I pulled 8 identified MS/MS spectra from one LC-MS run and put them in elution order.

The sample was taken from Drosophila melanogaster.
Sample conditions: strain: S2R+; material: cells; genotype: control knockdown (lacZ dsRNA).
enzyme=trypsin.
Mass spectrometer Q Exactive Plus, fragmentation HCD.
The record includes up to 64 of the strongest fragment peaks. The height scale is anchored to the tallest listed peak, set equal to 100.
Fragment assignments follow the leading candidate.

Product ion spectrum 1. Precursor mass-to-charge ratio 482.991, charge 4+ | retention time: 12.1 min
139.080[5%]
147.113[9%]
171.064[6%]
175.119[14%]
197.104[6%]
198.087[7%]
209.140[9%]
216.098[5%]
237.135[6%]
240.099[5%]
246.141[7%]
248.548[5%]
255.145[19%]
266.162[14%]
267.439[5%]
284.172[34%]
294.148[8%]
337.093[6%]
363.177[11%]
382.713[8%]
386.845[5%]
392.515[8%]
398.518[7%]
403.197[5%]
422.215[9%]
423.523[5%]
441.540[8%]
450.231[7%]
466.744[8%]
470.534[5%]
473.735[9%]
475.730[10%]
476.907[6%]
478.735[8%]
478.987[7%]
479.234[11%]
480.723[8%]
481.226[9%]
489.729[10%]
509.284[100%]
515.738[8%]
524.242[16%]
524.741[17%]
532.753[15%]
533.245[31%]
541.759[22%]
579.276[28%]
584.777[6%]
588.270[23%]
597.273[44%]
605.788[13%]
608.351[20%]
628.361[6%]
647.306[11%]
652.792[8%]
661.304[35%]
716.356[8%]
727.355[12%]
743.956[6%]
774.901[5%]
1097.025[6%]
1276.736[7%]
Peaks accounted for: 147.11 is y1; 284.17 is y2; 509.28 is y4; 255.15 is y4^2+; 608.35 is y5; 246.14 is y6^3+; 579.28 is b5; 489.73 is b9^2+; 533.25 is b10^2+; 597.27 is b11^2+; 398.52 is b11^3+; 661.30 is b12^2+; 266.16 is y2-H2O; 480.72 is b9-H2O^2+; 524.24 is b10-H2O^2+; 588.27 is b11-H2O^2+; 652.79 is b12-NH3^2+; 478.74 is precursor-NH3^4+; 198.09 is internal-QS-H2O; 216.10 is internal-QS; 363.18 is internal-HPQ; 478.99 is precursor-NH3^4+ iso1; 479.23 is precursor-NH3^4+ iso2; 481.23 is b9-H2O^2+ iso1; 524.74 is b10-H2O^2+ iso1
Top candidate: NRGNHPQSSSQQVPQHK
Certainty: 99%
Modified residues: none
Matched intensity: 62%
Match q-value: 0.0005
Source protein: Exosome complex component 10 homolog (Rrp6, Q9VFF3)
Residues: 824-840
Precursor neutral mass: 1927.935 Da

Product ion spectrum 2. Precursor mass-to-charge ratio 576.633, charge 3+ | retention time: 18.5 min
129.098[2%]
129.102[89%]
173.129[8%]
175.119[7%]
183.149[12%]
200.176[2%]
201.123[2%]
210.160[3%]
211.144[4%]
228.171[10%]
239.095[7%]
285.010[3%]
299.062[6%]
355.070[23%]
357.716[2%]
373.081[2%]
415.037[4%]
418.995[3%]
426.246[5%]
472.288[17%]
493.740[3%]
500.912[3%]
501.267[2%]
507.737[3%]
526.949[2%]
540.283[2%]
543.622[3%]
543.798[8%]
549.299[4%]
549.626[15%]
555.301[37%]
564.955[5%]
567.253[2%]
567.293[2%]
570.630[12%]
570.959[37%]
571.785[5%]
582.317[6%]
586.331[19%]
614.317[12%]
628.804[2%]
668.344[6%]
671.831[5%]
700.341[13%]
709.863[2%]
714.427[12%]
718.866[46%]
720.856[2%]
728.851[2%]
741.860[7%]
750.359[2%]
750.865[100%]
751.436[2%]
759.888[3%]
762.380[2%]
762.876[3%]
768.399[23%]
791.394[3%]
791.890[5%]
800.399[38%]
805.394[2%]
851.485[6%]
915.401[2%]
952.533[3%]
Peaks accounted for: 175.12 is y1; 472.29 is y4; 586.33 is y5; 714.43 is y6; 357.72 is y6^2+; 851.49 is y7; 426.25 is y7^2+; 952.53 is y8; 614.32 is y10^2+; 671.83 is y11^2+; 700.34 is y12^2+; 750.87 is y13^2+; 500.91 is y13^3+; 800.40 is y14^2+; 228.17 is b2; 501.27 is b5; 507.74 is b9^2+; 571.79 is b10^2+; 628.80 is b11^2+; 582.32 is y10-CH4SO^2+; 668.34 is y12-CH4SO^2+; 718.87 is y13-CH4SO^2+; 741.86 is y13-H2O^2+; 768.40 is y14-CH4SO^2+; 791.39 is y14-H2O^2+; 791.89 is y14-NH3^2+; 210.16 is b2-H2O; 211.14 is b2-NH3; 200.18 is a2; 555.30 is precursor-CH4SO^3+; 570.63 is precursor-H2O^3+; 570.96 is precursor-NH3^3+; 173.13 is internal-VT-CO; 201.12 is internal-VT
Top candidate: KVTGDM[Oxidation]QTHKNPSLR
Certainty: 99%
Modified residues: oxidation on M6
Matched intensity: 68%
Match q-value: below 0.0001
Source protein: Adenylyl cyclase-associated protein (capt, Q9VPX6)
Residues: 585-599
Precursor neutral mass: 1726.877 Da

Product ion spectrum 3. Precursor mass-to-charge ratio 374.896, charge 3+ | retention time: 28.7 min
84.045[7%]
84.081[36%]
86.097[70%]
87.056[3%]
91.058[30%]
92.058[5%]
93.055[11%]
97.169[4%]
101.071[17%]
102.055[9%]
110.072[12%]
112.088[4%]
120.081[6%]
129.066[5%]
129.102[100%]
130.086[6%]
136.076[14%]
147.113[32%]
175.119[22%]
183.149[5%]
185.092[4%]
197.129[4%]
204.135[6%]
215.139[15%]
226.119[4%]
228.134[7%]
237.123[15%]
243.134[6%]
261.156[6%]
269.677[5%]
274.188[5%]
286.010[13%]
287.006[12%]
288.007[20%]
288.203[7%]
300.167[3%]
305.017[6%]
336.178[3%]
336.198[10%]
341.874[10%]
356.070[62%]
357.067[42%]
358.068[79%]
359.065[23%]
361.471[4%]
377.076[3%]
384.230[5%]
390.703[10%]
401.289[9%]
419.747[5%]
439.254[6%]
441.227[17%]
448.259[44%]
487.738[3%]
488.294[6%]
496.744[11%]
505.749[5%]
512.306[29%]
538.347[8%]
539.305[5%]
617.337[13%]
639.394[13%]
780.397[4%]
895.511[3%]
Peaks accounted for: 175.12 is y1; 288.20 is y2; 401.29 is y3; 538.35 is y4; 269.68 is y4^2+; 639.39 is y5; 384.23 is y6^2+; 419.75 is y7^2+; 895.51 is y8; 448.26 is y8^2+; 512.31 is y9^2+; 341.87 is y9^3+; 439.25 is y8-H2O^2+; 84.05 is imm Q-NH3; 84.08 is imm K-NH3; 86.10 is imm L/I; 101.07 is imm Q; 110.07 is imm H; 112.09 is imm R-NH3
Top candidate: VKGAQTHILR
Certainty: 99%
Modified residues: none
Matched intensity: 32%
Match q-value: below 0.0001
Precursor neutral mass: 1121.666 Da

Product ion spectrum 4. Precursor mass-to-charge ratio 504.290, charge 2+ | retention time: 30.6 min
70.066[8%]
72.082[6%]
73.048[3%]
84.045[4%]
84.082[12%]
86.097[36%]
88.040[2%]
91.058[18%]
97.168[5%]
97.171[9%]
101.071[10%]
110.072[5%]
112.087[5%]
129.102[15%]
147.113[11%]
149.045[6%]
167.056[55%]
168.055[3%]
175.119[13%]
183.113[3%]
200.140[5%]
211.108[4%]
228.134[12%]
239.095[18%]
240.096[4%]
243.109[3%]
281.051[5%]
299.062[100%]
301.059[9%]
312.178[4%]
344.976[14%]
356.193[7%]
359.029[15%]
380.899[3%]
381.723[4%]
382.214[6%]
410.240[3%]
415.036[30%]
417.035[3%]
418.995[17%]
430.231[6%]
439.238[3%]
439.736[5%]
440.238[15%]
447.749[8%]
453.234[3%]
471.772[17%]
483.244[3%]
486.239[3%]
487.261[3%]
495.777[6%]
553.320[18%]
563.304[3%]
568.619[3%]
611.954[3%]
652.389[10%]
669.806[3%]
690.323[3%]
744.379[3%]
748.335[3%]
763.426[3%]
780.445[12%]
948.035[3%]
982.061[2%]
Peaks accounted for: 175.12 is y1; 312.18 is y2; 440.24 is y3; 553.32 is y4; 652.39 is y5; 780.45 is y6; 447.75 is y7^2+; 228.13 is b2; 356.19 is b3; 763.43 is y6-NH3; 382.21 is y6-NH3^2+; 439.24 is y7-NH3^2+; 211.11 is b2-NH3; 200.14 is a2; 495.78 is precursor-NH3^2+; 72.08 is imm V; 84.05 is imm Q-NH3; 86.10 is imm L/I; 101.07 is imm Q; 110.07 is imm H; 112.09 is imm R-NH3
Top candidate: LNQVIQHR
Certainty: 99%
Modified residues: none
Matched intensity: 30%
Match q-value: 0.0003
Source protein: Mediator of RNA polymerase II transcription subunit 14 (MED14, Q9W0P8)
Residues: 181-188
Precursor neutral mass: 1006.565 Da

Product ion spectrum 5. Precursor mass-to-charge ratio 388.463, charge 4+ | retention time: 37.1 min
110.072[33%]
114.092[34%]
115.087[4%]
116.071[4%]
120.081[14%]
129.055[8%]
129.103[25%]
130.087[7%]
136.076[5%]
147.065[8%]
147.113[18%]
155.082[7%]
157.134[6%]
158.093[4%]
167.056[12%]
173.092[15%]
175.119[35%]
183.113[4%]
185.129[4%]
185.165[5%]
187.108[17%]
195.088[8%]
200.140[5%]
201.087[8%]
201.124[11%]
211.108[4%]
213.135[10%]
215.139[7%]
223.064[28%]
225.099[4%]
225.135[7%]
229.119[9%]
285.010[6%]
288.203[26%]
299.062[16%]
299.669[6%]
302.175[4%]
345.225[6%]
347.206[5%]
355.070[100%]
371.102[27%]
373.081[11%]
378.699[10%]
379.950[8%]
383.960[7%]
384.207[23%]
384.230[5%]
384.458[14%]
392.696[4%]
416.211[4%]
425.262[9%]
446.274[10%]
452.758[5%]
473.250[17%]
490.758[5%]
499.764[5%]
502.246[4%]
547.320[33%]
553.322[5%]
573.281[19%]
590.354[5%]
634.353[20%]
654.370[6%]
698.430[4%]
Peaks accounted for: 175.12 is y1; 288.20 is y2; 425.26 is y3; 213.14 is y3^2+; 553.32 is y4; 654.37 is y5; 384.23 is y6^2+; 452.76 is y7^2+; 302.18 is y7^3+; 392.70 is b6^2+; 499.76 is b8^2+; 158.09 is y1-NH3; 490.76 is b8-H2O^2+; 383.96 is precursor-H2O^4+; 384.21 is precursor-NH3^4+; 110.07 is imm H; 120.08 is imm F; 384.46 is precursor-NH3^4+ iso1
Top candidate: FRQQSHLTQHLR
Certainty: 99%
Modified residues: none
Matched intensity: 27%
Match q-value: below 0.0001
Precursor neutral mass: 1549.823 Da

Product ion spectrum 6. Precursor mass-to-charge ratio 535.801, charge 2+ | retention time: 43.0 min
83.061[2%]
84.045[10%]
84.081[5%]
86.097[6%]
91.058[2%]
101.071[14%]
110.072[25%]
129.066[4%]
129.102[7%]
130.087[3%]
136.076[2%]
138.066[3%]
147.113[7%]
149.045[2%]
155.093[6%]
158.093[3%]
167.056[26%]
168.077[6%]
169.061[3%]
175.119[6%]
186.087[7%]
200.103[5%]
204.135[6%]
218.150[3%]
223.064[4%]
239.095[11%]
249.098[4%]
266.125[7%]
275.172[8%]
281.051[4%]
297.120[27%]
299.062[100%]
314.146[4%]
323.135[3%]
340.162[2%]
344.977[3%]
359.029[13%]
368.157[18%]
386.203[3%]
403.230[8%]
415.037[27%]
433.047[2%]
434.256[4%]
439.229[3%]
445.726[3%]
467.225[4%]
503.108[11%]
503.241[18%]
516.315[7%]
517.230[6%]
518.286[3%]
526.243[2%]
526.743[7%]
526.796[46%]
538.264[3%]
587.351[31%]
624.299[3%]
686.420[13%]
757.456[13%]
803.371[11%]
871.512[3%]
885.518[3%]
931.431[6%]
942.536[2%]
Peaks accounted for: 147.11 is y1; 204.14 is y2; 275.17 is y3; 403.23 is y4; 516.32 is y5; 587.35 is y6; 686.42 is y7; 757.46 is y8; 885.52 is y9; 942.54 is y10; 186.09 is b2; 314.15 is b3; 129.10 is y1-H2O; 130.09 is y1-NH3; 386.20 is y4-NH3; 168.08 is b2-H2O; 169.06 is b2-NH3; 297.12 is b3-NH3; 368.16 is b4-NH3; 467.23 is b5-NH3; 538.26 is b6-NH3; 101.07 is a1; 158.09 is a2; 526.80 is precursor-H2O^2+; 129.07 is internal-AG; 200.10 is internal-QA; 84.05 is imm Q-NH3; 84.08 is imm K-NH3; 86.10 is imm L/I
Top candidate: QGQAVAIQAGK
Certainty: 99%
Modified residues: none
Matched intensity: 45%
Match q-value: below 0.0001
Precursor neutral mass: 1069.587 Da

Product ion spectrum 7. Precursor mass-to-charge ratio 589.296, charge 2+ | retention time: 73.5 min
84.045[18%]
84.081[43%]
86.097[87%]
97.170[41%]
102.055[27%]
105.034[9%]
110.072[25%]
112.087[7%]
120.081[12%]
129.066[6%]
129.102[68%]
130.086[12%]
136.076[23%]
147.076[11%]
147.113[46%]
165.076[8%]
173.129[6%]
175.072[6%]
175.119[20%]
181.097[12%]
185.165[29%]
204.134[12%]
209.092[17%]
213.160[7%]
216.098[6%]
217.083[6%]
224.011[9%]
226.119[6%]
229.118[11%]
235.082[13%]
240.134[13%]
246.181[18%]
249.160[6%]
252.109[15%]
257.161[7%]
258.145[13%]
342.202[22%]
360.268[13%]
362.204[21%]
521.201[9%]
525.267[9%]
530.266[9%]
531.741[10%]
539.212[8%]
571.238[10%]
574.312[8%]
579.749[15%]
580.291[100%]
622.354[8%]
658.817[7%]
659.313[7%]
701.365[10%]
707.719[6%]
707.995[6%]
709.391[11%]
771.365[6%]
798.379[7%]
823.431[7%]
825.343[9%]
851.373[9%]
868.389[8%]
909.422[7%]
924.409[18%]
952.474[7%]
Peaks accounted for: 147.11 is y1; 362.20 is y3; 622.35 is y5; 709.39 is y6; 823.43 is y7; 952.47 is y8; 525.27 is y9^2+; 226.12 is b2; 129.10 is y1-H2O; 130.09 is y1-NH3; 257.16 is y2-H2O; 258.15 is y2-NH3; 209.09 is b2-NH3; 539.21 is b5-NH3; 798.38 is b7-H2O; 580.29 is precursor-H2O^2+; 84.05 is imm E-H2O; 84.08 is imm K-NH3; 86.10 is imm L/I; 102.06 is imm E; 120.08 is imm F
Top candidate: QPENSFLSQK
Certainty: 99%
Modified residues: none
Matched intensity: 51%
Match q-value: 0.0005
Source protein: GH15225p (Ulp1, Q9VWK5)
Residues: 885-894
Precursor neutral mass: 1176.577 Da

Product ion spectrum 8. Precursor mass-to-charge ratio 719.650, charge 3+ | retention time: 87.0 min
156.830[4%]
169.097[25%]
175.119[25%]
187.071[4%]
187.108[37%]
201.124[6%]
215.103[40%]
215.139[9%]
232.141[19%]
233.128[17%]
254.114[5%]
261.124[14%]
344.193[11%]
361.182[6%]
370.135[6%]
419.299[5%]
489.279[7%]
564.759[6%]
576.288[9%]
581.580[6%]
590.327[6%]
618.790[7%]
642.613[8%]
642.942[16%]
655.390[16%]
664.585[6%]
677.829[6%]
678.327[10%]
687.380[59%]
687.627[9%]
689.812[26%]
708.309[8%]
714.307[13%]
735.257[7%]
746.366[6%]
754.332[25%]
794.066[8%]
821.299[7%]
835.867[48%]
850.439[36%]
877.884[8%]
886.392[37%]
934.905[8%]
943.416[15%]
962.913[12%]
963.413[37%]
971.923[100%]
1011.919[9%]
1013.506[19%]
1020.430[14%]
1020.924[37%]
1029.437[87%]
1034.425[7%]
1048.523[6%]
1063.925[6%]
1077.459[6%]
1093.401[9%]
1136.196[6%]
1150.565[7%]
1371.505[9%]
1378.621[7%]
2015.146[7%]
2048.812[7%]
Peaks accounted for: 175.12 is y1; 232.14 is y2; 361.18 is y3; 489.28 is y4; 590.33 is y5; 687.38 is y6; 344.19 is y6^2+; 850.44 is y7; 1013.51 is y8; 1150.57 is y9; 1378.62 is y10; 689.81 is y10^2+; 754.33 is y11^2+; 835.87 is y12^2+; 886.39 is y13^2+; 943.42 is y14^2+; 971.92 is y15^2+; 1029.44 is y16^2+; 215.10 is b2; 963.41 is b15^2+; 877.88 is y13-NH3^2+; 934.91 is y14-NH3^2+; 962.91 is y15-H2O^2+; 1020.43 is y16-H2O^2+; 1020.92 is y16-NH3^2+; 254.11 is b3-H2O; 187.11 is a2; 187.07 is internal-EG; 233.13 is internal-YP-CO; 261.12 is internal-YP
Top candidate: VDGNTYEC[Nethylmaleimide]HYYPTKEGR
Certainty: 99%
Modified residues: N-ethylmaleimide on C8
Matched intensity: 74%
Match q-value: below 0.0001
Source protein: Filamin-A (cher, Q9VEN1)
Residues: 507-523
Precursor neutral mass: 2155.928 Da